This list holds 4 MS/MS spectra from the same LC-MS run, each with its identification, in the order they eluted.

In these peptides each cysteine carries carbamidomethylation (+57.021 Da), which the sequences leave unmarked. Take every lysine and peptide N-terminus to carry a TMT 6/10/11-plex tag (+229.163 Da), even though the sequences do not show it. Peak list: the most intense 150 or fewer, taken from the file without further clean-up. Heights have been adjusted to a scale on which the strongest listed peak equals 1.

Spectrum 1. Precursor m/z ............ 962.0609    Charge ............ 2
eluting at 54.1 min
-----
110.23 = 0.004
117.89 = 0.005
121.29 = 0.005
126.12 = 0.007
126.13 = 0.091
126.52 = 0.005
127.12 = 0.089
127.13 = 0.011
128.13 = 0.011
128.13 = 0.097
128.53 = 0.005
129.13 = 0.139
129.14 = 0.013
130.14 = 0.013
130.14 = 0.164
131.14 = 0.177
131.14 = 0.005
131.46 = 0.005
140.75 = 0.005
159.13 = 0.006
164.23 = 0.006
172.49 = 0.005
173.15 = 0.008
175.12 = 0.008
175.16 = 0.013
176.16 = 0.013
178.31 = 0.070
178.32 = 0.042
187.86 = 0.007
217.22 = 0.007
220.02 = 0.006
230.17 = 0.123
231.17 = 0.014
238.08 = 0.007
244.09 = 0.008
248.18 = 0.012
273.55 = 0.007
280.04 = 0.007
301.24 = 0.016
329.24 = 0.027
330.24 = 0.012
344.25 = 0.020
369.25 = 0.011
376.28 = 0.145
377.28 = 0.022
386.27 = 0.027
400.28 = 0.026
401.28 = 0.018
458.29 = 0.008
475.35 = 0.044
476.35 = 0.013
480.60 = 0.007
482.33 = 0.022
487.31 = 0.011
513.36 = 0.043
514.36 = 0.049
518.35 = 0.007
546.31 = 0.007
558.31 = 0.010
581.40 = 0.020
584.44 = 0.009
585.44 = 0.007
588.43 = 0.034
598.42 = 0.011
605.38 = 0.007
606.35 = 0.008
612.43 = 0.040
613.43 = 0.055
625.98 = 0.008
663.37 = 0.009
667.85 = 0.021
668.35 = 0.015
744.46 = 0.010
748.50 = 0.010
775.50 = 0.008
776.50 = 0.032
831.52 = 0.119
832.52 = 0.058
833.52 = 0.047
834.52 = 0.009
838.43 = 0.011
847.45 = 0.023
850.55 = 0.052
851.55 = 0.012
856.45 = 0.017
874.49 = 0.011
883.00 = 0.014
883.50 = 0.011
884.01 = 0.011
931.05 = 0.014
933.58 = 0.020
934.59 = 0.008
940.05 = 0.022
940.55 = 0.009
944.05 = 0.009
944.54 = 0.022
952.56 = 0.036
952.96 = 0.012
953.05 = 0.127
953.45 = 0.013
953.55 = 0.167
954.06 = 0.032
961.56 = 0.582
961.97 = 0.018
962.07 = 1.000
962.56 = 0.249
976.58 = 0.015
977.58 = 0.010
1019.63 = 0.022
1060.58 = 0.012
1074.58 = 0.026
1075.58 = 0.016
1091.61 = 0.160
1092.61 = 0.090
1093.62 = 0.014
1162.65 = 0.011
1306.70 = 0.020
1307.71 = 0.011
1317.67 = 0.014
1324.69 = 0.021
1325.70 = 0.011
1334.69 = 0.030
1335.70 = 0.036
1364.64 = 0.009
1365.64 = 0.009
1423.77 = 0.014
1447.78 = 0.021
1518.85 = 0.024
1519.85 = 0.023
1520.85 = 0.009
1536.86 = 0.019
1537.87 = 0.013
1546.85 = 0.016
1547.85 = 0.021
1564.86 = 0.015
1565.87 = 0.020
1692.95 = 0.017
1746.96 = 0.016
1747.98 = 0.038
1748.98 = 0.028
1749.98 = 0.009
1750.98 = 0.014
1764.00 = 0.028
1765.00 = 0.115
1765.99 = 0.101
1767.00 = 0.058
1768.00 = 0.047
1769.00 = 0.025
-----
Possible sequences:
#1 RLVYTNDGGEIVK via the M+1 peak [very high]
Chemical formula: C80[13C]8H146N20[15N]2O25; Monoisotopic mass: 1921.1039 Da
Ion assignments:
376.28	y1
475.35	y2
588.43	y3
831.52	y6
1060.58	y8
1324.69	y10
1423.77	y11
1536.86	y12
386.27	b1
598.42	b3
976.58	b6
1091.61	b7
546.31	b7++
1334.69	b10
667.85	b10++
1447.78	b11
1546.85	b12
1518.85	y12-H2O
482.33	b2-NH3
581.40	b3-NH3
744.46	b4-NH3
1074.58	b7-NH3
1317.67	b10-NH3
1306.70	a10
952.56	precursor-H2O++
953.05	precursor-NH3++
961.56	precursor++
244.09	int GGE
230.17	whole tag
126.12	tag reporter
126.13	tag reporter
127.12	tag reporter
127.13	tag reporter
128.13	tag reporter
128.13	tag reporter
129.13	tag reporter
129.14	tag reporter
130.14	tag reporter
130.14	tag reporter
131.14	tag reporter
131.14	tag reporter
231.17	whole tag iso1
377.28	y1 iso1
476.35	y2 iso1
668.35	b10++ iso1
832.52	y6 iso1
833.52	y6 iso2
953.55	precursor-NH3++ iso1
954.06	precursor-NH3++ iso2
962.07	precursor++ iso1
962.56	precursor++ iso2
977.58	b6 iso1
1075.58	b7-NH3 iso1
1092.61	b7 iso1
1093.62	b7 iso2
1307.71	a10 iso1
1325.70	y10 iso1
1335.70	b10 iso1
1519.85	y12-H2O iso1
1520.85	y12-H2O iso2
1537.87	y12 iso1
1547.85	b12 iso1

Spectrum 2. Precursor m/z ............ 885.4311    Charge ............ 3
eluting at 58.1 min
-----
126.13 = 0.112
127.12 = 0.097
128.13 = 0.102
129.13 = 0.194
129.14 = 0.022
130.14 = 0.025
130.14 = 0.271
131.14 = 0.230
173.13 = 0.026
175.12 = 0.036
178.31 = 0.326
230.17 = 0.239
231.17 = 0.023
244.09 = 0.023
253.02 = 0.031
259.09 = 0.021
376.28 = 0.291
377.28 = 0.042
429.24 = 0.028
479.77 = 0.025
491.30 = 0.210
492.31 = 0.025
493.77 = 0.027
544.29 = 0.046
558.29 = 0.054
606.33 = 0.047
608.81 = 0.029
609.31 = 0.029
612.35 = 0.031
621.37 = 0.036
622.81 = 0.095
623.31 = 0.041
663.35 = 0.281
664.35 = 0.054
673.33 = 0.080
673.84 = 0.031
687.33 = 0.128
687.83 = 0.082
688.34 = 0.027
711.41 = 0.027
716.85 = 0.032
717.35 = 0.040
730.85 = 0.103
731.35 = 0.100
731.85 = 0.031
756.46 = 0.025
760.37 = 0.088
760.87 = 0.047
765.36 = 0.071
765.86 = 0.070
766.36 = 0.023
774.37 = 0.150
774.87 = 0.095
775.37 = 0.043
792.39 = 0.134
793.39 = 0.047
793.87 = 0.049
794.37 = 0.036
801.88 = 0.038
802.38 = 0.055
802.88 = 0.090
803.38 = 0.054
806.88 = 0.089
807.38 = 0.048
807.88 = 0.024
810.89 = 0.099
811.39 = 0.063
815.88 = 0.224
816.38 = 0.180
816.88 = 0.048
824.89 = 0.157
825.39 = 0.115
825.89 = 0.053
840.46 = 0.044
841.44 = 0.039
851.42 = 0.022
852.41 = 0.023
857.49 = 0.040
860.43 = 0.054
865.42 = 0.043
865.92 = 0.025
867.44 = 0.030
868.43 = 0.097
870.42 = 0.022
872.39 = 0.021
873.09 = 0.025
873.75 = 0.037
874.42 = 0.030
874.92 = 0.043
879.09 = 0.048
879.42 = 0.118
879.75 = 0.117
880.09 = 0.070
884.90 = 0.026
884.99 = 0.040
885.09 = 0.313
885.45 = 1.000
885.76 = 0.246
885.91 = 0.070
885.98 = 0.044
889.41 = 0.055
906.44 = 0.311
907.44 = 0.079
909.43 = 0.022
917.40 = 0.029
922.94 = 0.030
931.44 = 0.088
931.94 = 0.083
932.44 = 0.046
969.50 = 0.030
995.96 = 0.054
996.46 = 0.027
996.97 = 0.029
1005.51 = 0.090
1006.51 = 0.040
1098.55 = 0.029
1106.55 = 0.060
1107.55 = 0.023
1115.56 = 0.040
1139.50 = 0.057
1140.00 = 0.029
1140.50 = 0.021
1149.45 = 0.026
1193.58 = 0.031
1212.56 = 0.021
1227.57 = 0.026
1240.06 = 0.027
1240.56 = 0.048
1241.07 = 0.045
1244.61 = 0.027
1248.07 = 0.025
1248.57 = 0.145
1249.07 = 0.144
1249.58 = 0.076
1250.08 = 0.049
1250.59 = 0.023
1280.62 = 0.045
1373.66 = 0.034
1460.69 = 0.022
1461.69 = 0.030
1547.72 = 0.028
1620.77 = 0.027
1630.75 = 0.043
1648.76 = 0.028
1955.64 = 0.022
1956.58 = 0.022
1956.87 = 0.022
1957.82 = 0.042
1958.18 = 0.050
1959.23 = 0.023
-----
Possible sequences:
#1 WGRVEEEEESSTVNEGDDK via the M+1 peak [very high]
Chemical formula: C105[13C]8H175N27[15N]2O44; Monoisotopic mass: 2652.2557 Da
Ion assignments:
376.28	y1
491.30	y2
606.33	y3
663.35	y4
792.39	y5
906.44	y6
1005.51	y7
1106.55	y8
1193.58	y9
1280.62	y10
857.49	b5
429.24	b5++
493.77	b6++
1115.56	b7
558.29	b7++
1244.61	b8
622.81	b8++
1373.66	b9
687.33	b9++
1460.69	b10
730.85	b10++
1547.72	b11
774.37	b11++
1648.76	b12
824.89	b12++
874.42	b13++
931.44	b14++
995.96	b15++
1139.50	b18++
889.41	y6-NH3
612.35	b3-NH3
711.41	b4-NH3
840.46	b5-NH3
969.50	b6-NH3
1098.55	b7-NH3
765.36	b11-H2O++
1630.75	b12-H2O
815.88	b12-H2O++
865.42	b13-H2O++
922.94	b14-NH3++
1620.77	a12
879.09	precursor-H2O+++
879.42	precursor-NH3+++
885.09	precursor+++
244.09	int NE
259.09	int EE
230.17	whole tag
126.13	tag reporter
127.12	tag reporter
128.13	tag reporter
129.13	tag reporter
129.14	tag reporter
130.14	tag reporter
130.14	tag reporter
131.14	tag reporter
231.17	whole tag iso1
377.28	y1 iso1
492.31	y2 iso1
623.31	b8++ iso1
664.35	y4 iso1
687.83	b9++ iso1
688.34	b9++ iso2
731.35	b10++ iso1
731.85	b10++ iso2
765.86	b11-H2O++ iso1
766.36	b11-H2O++ iso2
774.87	b11++ iso1
775.37	b11++ iso2
793.39	y5 iso1
816.38	b12-H2O++ iso1
816.88	b12-H2O++ iso2
825.39	b12++ iso1
825.89	b12++ iso2
865.92	b13-H2O++ iso1
874.92	b13++ iso1
879.75	precursor-NH3+++ iso1
880.09	precursor-NH3+++ iso2
907.44	y6 iso1
931.94	b14++ iso1
932.44	b14++ iso2
996.46	b15++ iso1
996.97	b15++ iso2
1006.51	y7 iso1
1107.55	y8 iso1
1140.00	b18++ iso1
1140.50	b18++ iso2
1461.69	b10 iso1

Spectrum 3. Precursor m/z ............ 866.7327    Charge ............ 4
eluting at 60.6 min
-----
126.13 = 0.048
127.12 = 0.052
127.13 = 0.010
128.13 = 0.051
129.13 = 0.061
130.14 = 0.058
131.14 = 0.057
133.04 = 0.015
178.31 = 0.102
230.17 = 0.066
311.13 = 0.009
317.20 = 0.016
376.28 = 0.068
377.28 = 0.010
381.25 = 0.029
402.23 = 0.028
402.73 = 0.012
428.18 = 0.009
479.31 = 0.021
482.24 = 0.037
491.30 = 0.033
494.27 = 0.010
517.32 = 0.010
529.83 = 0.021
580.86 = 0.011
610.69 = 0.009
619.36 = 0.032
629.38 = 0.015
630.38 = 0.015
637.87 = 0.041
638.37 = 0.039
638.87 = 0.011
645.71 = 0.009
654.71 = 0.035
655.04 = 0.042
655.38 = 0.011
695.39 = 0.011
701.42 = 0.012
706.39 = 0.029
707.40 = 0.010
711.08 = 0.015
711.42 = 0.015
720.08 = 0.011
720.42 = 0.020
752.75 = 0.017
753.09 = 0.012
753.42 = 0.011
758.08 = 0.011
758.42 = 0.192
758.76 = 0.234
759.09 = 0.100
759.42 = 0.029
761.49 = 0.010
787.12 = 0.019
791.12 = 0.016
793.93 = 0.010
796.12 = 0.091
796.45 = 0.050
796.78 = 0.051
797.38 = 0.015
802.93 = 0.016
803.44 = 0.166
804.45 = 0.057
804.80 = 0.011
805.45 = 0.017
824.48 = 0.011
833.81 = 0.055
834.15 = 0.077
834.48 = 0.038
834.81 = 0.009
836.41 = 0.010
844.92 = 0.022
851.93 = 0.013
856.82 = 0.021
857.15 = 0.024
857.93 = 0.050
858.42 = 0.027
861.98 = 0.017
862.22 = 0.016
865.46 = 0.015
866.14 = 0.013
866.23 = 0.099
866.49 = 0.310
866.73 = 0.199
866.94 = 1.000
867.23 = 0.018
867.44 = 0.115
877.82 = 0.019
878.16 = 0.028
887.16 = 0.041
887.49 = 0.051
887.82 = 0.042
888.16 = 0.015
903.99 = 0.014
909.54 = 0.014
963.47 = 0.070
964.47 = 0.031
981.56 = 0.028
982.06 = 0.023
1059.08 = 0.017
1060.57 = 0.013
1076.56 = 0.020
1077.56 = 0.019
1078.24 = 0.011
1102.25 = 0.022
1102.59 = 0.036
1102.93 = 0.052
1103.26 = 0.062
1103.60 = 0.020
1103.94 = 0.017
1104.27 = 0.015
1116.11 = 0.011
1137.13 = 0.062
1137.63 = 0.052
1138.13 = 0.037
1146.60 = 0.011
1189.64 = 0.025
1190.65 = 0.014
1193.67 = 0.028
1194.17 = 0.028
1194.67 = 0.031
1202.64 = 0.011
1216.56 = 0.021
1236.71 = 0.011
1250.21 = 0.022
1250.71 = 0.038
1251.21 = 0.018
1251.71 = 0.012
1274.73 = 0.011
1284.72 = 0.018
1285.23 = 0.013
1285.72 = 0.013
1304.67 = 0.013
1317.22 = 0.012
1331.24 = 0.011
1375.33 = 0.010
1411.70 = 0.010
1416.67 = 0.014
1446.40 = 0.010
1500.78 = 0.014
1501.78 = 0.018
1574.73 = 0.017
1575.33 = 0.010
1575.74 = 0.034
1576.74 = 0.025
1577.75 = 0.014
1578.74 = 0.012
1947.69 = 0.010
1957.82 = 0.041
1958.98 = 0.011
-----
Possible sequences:
#1 SSKPVTTDNSEKPVDIICPSQDK via the M+2 peak [very high]
Chemical formula: C138[13C]16H257N33[15N]4O49S; Monoisotopic mass: 3460.8895 Da
Ion assignments:
376.28	y1
491.30	y2
619.36	y3
706.39	y4
803.44	y5
402.23	y5++
963.47	y6
482.24	y6++
1076.56	y7
1189.64	y8
1304.67	y9
1500.78	y11
317.20	b1
761.49	b3
381.25	b3++
479.31	b5++
529.83	b6++
1274.73	b8
637.87	b8++
802.93	b11++
981.56	b12++
654.71	b12+++
720.08	b14+++
1137.13	b15++
758.42	b15+++
1193.67	b16++
796.12	b16+++
1250.21	b17++
833.81	b17+++
887.16	b18+++
793.93	b11-H2O++
861.98	precursor-NH3++++
866.23	precursor++++
428.18	int PSQD
133.04	C(cam) immonium
230.17	whole tag
126.13	tag reporter
127.12	tag reporter
127.13	tag reporter
128.13	tag reporter
129.13	tag reporter
130.14	tag reporter
131.14	tag reporter
377.28	y1 iso1
402.73	y5++ iso1
638.37	b8++ iso1
638.87	b8++ iso2
655.04	b12+++ iso1
655.38	b12+++ iso2
707.40	y4 iso1
720.42	b14+++ iso1
758.76	b15+++ iso1
759.09	b15+++ iso2
759.42	b15+++ iso3
796.45	b16+++ iso1
796.78	b16+++ iso2
804.45	y5 iso1
805.45	y5 iso2
834.15	b17+++ iso1
834.48	b17+++ iso2
834.81	b17+++ iso3
862.22	precursor-NH3++++ iso1
887.49	b18+++ iso1
887.82	b18+++ iso2
888.16	b18+++ iso3
964.47	y6 iso1
982.06	b12++ iso1
1077.56	y7 iso1
1137.63	b15++ iso1
1138.13	b15++ iso2
1190.65	y8 iso1
1194.17	b16++ iso1
1194.67	b16++ iso2
1250.71	b17++ iso1
1251.21	b17++ iso2
1251.71	b17++ iso3
1501.78	y11 iso1

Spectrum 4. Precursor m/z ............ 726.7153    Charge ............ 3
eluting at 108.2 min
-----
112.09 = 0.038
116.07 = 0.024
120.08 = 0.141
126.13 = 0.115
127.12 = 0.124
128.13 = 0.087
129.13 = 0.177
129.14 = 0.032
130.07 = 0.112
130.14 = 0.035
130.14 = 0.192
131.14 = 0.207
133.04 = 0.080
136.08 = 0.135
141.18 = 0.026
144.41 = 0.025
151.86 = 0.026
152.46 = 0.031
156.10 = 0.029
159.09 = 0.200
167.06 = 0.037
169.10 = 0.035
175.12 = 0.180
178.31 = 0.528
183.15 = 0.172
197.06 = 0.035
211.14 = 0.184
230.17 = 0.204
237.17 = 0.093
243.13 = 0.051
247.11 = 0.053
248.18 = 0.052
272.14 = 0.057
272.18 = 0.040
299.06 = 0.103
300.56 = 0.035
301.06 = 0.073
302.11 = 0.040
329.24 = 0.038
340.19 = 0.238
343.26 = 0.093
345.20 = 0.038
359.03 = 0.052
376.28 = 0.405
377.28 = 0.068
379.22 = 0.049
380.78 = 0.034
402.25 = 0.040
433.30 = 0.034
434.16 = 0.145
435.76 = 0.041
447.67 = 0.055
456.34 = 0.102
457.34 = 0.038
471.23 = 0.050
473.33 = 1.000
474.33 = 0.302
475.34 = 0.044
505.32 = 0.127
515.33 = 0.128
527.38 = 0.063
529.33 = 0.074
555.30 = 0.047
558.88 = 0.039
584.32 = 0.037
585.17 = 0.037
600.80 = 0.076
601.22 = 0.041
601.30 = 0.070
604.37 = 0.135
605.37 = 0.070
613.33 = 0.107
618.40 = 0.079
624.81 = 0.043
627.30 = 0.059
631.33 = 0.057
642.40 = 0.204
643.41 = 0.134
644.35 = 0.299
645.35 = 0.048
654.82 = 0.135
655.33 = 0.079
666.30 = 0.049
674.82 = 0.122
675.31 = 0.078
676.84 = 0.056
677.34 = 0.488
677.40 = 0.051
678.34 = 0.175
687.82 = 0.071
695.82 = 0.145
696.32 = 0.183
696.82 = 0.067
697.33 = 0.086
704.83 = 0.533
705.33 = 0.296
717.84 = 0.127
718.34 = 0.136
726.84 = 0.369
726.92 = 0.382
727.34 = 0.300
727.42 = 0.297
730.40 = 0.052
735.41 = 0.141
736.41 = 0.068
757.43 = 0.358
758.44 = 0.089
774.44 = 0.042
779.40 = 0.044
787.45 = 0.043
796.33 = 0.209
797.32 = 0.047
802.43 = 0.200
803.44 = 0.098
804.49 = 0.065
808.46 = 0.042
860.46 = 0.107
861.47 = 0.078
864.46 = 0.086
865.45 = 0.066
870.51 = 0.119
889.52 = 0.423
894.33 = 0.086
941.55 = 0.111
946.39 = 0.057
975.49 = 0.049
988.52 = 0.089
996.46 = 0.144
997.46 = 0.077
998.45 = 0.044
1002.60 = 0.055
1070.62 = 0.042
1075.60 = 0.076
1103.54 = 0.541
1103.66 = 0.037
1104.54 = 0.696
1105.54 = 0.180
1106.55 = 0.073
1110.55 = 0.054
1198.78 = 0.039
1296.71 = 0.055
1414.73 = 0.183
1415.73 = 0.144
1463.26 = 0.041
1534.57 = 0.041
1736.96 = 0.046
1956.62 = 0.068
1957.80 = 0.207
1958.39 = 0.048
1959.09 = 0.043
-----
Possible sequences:
#1 LIADCWDPLEMMPK via the M+1 peak [very high]
Chemical formula: C92[13C]8H159N19[15N]2O26S3; Monoisotopic mass: 2176.1136 Da
Ion assignments:
376.28	y1
473.33	y2
237.17	y2++
604.37	y3
735.41	y4
864.46	y5
343.26	b1
456.34	b2
527.38	b3
642.40	b4
802.43	b5
988.52	b6
1103.54	b7
774.44	a5
340.19	int PLE
471.23	int PLEM
133.04	C(cam) immonium
159.09	W immonium
230.17	whole tag
126.13	tag reporter
127.12	tag reporter
128.13	tag reporter
129.13	tag reporter
129.14	tag reporter
130.14	tag reporter
130.14	tag reporter
131.14	tag reporter
377.28	y1 iso1
457.34	b2 iso1
474.33	y2 iso1
475.34	y2 iso2
605.37	y3 iso1
643.41	b4 iso1
736.41	y4 iso1
803.44	b5 iso1
865.45	y5 iso1
1104.54	b7 iso1
1105.54	b7 iso2
1106.55	b7 iso3

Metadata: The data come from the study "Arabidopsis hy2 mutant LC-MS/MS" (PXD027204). Organism of origin: Arabidopsis thaliana. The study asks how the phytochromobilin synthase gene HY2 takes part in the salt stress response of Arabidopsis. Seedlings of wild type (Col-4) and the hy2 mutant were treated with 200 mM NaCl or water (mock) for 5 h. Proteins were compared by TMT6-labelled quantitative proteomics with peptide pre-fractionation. The sample: strain: Col-4; material: seedlings; genotype: wild type; medium: half-strength Murashige and Skoog, 1% sucrose, agar; fraction: 5. Proteolysis was carried out with trypsin. Fragmentation was carried out by HCD, with Orbitrap Fusion Lumos as the instrument.